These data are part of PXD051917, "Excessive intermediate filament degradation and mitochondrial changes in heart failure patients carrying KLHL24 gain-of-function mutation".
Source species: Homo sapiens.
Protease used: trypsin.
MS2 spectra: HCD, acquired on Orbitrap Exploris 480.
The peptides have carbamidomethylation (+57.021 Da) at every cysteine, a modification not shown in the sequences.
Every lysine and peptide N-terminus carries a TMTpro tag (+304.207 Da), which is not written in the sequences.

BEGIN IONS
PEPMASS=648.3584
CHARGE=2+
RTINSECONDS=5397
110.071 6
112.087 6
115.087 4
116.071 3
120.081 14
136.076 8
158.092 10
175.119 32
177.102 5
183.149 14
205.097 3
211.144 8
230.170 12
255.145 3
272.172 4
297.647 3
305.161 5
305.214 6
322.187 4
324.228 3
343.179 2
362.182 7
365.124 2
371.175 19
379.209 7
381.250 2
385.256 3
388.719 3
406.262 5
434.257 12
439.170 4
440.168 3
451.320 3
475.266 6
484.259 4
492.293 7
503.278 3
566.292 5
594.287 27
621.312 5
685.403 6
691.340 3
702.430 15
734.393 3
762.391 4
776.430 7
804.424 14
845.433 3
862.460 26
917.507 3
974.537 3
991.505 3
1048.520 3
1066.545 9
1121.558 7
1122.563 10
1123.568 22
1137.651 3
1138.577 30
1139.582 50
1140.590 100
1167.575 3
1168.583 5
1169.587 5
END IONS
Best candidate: ECPIIGFR
Conf.: 99%
Mods: only the fixed ones
Theoretical neutral mass: 1294.7028 Da
Explained intensity: 42%
Bond coverage: 7 of 7
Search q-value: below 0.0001
Protein: Dystrophin (DMD, P11532)
Order not fixed by the main ion series: none
Fragment annotation: 175.119 (y1), 322.187 (y2), 379.209 (y3), 492.293 (y4), 702.430 (y6), 862.460 (y7), 434.257 (b1), 594.287 (b2), 691.340 (b3), 804.424 (b4), 917.507 (b5), 974.537 (b6), 158.092 (y1-NH3), 305.161 (y2-NH3), 362.182 (y3-NH3), 475.266 (y4-NH3), 685.403 (y6-NH3), 845.433 (y7-NH3), 406.262 (a1), 566.292 (a2), 776.430 (a4), 324.228 (int(PII)), 371.175 (int(CPI)), 381.250 (int(PIIG)), 484.259 (int(CPII)), 112.087 (immonium R-NH3), 120.081 (immonium F), 305.214 (cleaved tag)